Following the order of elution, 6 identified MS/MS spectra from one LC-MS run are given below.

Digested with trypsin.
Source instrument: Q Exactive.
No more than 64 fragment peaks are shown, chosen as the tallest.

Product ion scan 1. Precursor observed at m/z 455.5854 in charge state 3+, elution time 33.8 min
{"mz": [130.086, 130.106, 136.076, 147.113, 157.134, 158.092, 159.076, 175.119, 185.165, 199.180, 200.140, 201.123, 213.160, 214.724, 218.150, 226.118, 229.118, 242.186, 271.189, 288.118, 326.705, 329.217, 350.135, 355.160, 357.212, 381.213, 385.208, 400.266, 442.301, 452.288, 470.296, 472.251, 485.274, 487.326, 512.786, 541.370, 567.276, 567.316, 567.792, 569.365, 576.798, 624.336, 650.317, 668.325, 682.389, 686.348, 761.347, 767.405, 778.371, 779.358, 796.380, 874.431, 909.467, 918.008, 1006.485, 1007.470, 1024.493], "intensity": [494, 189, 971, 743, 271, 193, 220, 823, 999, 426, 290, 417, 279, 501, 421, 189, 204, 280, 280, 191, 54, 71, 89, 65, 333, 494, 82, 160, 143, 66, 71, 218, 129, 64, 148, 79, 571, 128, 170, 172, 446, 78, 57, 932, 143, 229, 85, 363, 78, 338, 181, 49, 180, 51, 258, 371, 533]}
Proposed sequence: VLKDIQTGEYAK
Confidence: very high
Competing matches: none
Modified residues: none
Formula: C61H101N15O20
Explained peaks: 130.09 is y1-NH3 | 136.08 is imm Y | 147.11 is y1 | 159.08 is int TG | 185.17 is a2 | 200.14 is y2-H2O | 201.12 is y2-NH3 | 213.16 is b2 | 218.15 is y2 | 229.12 is int DI | 242.19 is int LK | 288.12 is int TGE | 350.14 is int GEY | 357.21 is int LKD | 381.21 is y3 | 470.30 is int LKDI | 485.27 is int KDIQ | 541.37 is a5 | 567.28 is y5 | 567.79 is y10-H2O++ | 569.37 is b5 | 576.80 is y10++ | 624.34 is y11-H2O++ | 650.32 is y6-H2O | 668.33 is y6 | 778.37 is y7-H2O | 779.36 is y7-NH3 | 796.38 is y7 | 909.47 is y8 | 1006.49 is y9-H2O | 1007.47 is y9-NH3 | 1024.49 is y9

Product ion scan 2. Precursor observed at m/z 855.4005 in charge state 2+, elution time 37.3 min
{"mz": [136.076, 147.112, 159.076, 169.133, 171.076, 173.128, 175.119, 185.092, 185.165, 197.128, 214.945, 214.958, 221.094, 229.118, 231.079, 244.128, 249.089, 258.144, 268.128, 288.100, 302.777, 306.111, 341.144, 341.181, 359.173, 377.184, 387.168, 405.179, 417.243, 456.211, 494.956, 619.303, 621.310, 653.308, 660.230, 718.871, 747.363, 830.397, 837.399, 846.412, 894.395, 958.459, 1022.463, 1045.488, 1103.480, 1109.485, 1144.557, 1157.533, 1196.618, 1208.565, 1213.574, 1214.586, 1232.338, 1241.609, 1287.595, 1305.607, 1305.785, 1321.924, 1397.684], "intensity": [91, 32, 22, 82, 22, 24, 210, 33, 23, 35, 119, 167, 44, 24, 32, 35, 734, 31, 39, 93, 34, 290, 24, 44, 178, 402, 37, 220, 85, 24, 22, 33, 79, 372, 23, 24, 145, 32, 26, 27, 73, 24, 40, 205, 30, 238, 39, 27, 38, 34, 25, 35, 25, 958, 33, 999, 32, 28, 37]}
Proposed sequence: M[Oxidation]TGVPVSQM[Oxidation]GASDIER
Confidence: very high
Competing matches: none
Modified residues: oxidation on M1 and oxidation on M9
Formula: C68H116N20O27S2
Explained peaks: 159.08 is int TG | 169.13 is int VP-CO | 175.12 is y1 | 185.09 is b2-CH4SO | 197.13 is int VP | 221.09 is a2 | 229.12 is int DI | 231.08 is b2-H2O | 249.09 is b2 | 258.14 is int TGV | 288.10 is b3-H2O | 306.11 is b3 | 341.18 is b4-CH4SO | 377.18 is a4 | 387.17 is b4-H2O | 405.18 is b4 | 417.24 is y3 | 619.30 is y5 | 621.31 is y12-CH4SO++ | 653.31 is y12++ | 747.36 is y7 | 830.40 is y8-CH4SO | 894.40 is y8 | 958.46 is y9-CH4SO | 1022.46 is y9 | 1045.49 is y10-CH4SO | 1109.49 is y10 | 1144.56 is y11-CH4SO | 1208.57 is y11 | 1241.61 is y12-CH4SO | 1287.60 is y12-H2O | 1305.61 is y12

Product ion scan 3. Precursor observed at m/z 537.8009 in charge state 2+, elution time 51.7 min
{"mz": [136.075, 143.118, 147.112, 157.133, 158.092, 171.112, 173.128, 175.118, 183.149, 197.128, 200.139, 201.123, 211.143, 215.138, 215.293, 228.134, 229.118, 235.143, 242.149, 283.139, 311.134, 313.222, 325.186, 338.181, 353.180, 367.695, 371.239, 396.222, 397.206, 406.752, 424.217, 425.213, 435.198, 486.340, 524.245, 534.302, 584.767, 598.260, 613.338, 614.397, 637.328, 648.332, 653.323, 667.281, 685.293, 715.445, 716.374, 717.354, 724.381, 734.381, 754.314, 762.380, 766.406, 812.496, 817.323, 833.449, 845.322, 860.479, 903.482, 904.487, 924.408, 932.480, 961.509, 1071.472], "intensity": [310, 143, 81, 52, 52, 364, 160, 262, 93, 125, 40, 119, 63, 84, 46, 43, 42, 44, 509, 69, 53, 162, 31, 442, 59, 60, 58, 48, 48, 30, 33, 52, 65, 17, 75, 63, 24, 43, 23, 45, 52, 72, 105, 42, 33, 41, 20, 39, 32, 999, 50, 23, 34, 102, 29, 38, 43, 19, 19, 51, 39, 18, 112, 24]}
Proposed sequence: IGAVPIADYR
Confidence: very high
Competing matches: none
Modified residues: none
Formula: C49H79N13O14
Explained peaks: 136.08 is imm Y | 143.12 is a2 | 158.09 is y1-NH3 | 171.11 is b2 | 175.12 is y1 | 183.15 is int PI-CO | 197.13 is int VP | 211.14 is int PI | 228.13 is int GAV | 242.15 is b3 | 325.19 is int GAVP | 338.18 is y2 | 367.70 is y6++ | 397.21 is int PIAD | 435.20 is y3-H2O | 524.25 is y4 | 637.33 is y5 | 716.37 is y6-H2O | 717.35 is y6-NH3 | 734.38 is y6 | 833.45 is y7 | 904.49 is y8 | 961.51 is y9

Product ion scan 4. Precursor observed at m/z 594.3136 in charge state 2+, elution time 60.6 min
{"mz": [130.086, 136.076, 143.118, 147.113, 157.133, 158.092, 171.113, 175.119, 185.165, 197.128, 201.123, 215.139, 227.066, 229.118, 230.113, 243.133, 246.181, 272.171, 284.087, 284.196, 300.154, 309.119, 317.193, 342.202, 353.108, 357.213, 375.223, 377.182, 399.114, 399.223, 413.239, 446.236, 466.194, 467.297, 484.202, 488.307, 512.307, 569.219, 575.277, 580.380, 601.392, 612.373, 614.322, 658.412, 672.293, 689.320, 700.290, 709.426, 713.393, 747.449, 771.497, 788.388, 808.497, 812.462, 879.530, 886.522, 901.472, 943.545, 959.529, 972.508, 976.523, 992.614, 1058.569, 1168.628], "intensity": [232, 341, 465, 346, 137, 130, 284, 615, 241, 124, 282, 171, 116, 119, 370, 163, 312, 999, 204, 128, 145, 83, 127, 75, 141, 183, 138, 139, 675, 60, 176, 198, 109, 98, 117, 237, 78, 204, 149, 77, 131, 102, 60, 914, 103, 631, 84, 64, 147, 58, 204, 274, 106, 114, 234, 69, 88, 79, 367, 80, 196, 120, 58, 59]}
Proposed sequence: EDGDLGLLEVK
Confidence: very high
Competing matches: none
Modified residues: none
Formula: C51H86N12O20
Explained peaks: 130.09 is y1-NH3 | 147.11 is y1 | 227.07 is b2-H2O | 246.18 is y2 | 284.09 is b3-H2O | 284.20 is int LGL | 342.20 is int LEV | 357.21 is y3-H2O | 375.22 is y3 | 399.11 is b4-H2O | 399.22 is int DLGL | 413.24 is int GLLE | 488.31 is y4 | 569.22 is b6-H2O | 601.39 is y5 | 658.41 is y6 | 771.50 is y7 | 886.52 is y8 | 943.55 is y9 | 1058.57 is y10

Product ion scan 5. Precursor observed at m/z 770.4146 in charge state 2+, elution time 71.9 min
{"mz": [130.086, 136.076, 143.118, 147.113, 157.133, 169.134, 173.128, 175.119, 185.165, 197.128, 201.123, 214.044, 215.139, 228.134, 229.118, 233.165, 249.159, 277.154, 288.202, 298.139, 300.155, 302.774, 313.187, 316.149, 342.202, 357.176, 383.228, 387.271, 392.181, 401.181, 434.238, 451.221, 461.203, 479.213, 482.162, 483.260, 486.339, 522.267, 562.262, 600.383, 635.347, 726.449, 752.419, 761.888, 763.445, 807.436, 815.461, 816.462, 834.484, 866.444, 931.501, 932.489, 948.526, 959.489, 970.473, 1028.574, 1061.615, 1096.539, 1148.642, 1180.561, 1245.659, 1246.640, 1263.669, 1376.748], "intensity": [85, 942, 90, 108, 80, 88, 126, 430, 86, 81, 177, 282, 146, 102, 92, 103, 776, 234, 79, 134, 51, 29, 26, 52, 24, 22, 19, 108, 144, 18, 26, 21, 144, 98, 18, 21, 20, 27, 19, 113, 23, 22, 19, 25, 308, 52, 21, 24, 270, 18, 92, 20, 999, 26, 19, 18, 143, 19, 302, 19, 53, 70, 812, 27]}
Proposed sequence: YIDSINAYNVLVR
Confidence: very high
Competing matches: none
Modified residues: none
Formula: C70H110N18O21
Explained peaks: 136.08 is imm Y | 173.13 is int SI-CO | 175.12 is y1 | 201.12 is int SI | 228.13 is int IN | 229.12 is int ID | 249.16 is a2 | 277.15 is b2 | 298.14 is int IDS-H2O | 316.15 is int IDS | 387.27 is y3 | 392.18 is b3 | 451.22 is a4 | 461.20 is b4-H2O | 479.21 is b4 | 486.34 is y4 | 600.38 is y5 | 763.45 is y6 | 834.48 is y7 | 931.50 is y8-NH3 | 948.53 is y8 | 1061.62 is y9 | 1148.64 is y10 | 1245.66 is y11-H2O | 1246.64 is y11-NH3 | 1263.67 is y11 | 1376.75 is y12

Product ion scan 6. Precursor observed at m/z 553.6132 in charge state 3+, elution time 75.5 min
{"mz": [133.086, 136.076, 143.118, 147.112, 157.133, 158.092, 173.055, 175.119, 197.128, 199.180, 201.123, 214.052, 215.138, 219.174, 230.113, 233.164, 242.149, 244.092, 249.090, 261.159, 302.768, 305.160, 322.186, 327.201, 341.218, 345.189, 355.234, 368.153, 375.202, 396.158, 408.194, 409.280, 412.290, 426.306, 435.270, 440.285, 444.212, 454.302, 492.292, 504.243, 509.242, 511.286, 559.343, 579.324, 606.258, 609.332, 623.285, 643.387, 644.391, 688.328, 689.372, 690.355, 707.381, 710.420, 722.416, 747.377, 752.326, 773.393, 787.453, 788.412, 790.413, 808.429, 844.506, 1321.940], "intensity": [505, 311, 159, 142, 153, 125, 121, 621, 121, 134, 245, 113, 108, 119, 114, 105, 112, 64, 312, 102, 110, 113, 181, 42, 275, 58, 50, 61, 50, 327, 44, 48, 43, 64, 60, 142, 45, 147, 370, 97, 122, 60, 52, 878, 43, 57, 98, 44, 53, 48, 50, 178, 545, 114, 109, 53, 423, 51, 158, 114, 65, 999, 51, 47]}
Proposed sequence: TM[Oxidation]FLNEVTQSGIFR
Confidence: very high
Competing matches: none
Modified residues: oxidation on M2
Formula: C73H115N19O23S
Explained peaks: 158.09 is y1-NH3 | 175.12 is y1 | 201.12 is int VT | 230.11 is int TQ | 233.16 is int FL-CO | 244.09 is int NE | 249.09 is b2 | 261.16 is int FL | 305.16 is y2-NH3 | 322.19 is y2 | 345.19 is y6-H2O++ | 375.20 is int FLN | 396.16 is b3 | 408.19 is int M[Oxidation]FL | 435.27 is y3 | 492.29 is y4 | 504.24 is int FLNE | 509.24 is b4 | 579.32 is y5 | 606.26 is b5-NH3 | 623.29 is b5 | 688.33 is b6-CH4SO | 689.37 is y6-H2O | 690.36 is y6-NH3 | 707.38 is y6 | 752.33 is b6 | 790.41 is y7-H2O | 808.43 is y7